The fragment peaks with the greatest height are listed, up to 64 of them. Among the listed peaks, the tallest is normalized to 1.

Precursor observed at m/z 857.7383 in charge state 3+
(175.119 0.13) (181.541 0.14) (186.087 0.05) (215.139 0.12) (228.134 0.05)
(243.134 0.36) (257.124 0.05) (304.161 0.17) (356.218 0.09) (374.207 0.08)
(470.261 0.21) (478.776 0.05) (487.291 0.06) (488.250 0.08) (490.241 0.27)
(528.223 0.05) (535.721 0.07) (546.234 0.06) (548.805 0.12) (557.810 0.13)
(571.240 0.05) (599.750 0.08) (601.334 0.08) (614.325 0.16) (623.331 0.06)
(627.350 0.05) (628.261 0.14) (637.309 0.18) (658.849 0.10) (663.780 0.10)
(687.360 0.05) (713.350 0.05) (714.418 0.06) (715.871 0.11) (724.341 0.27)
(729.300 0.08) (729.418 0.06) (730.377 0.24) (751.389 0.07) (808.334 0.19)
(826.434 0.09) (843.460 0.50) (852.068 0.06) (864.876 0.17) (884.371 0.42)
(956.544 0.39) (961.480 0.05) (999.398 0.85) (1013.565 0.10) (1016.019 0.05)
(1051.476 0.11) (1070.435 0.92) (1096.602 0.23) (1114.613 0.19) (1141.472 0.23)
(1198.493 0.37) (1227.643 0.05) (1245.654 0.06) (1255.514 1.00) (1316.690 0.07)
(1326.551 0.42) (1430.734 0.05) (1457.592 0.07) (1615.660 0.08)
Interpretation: IEINPYLLGTMAGGAADC(+57.02)SFWER (99%)
Formula: C114H171N29O35S2; Monoisotopic mass: 2570.1934 Da; Precursor mass error: -0.1 ppm; Intensity explained: 87%; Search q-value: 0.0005; Organism: Homo sapiens; Precursor neutral mass: 2570.193 Da; Residues the ladder does not order: I1-E2, P5-Y6
Marked peaks: 175.12 is y1, 186.09 is AGG internal, 215.14 is a2, 228.13 is IN internal, 243.13 is b2, 257.12 is AGGA internal, 304.16 is y2, 356.22 is b3, 374.21 is PYL internal, 470.26 is b4, 487.29 is PYLL internal, 488.25 is INPY internal, 490.24 is y3, 535.72 is y8^2, 571.24 is y9^2, 599.75 is y10^2, 628.26 is y11^2, 637.31 is y4, 663.78 is y12^2, 713.35 is b6-NH3, 724.34 is y5, 729.30 is y13^2, 730.38 is b6, 808.33 is y15^2, 826.43 is b7-NH3, 843.46 is b7, 852.07 is precursor-NH3^3, 864.88 is y16^2, 884.37 is y6, 956.54 is b8, 999.40 is y7, 1013.57 is b9, 1051.48 is y19^2, 1070.44 is y8, 1096.60 is b10-H2O, 1114.61 is b10, 1141.47 is y9, 1198.49 is y10, 1227.64 is b11-H2O, 1245.65 is b11, 1255.51 is y11, 1316.69 is b12, 1326.55 is y12, 1430.73 is b14, 1457.59 is y13, 1615.66 is y15

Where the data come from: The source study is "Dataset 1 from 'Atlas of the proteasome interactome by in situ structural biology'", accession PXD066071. In terms of species, the sample is from Homo sapiens. In situ photo-crosslinking (SDA, UV) of HCT116 cells with a tagged proteasome subunit, followed by pull-down and crosslinking mass spectrometry to map proteasome interactions. These runs are size-exclusion fractions of enriched crosslinked peptides from the 26S proteasome, measured with a BoxCar method. Conditions of this sample: treatment: in situ SDA crosslinking with UV; fraction: SEC fraction 6. Proteins were cut into peptides with trypsin. For these measurements the instrument was Orbitrap Eclipse.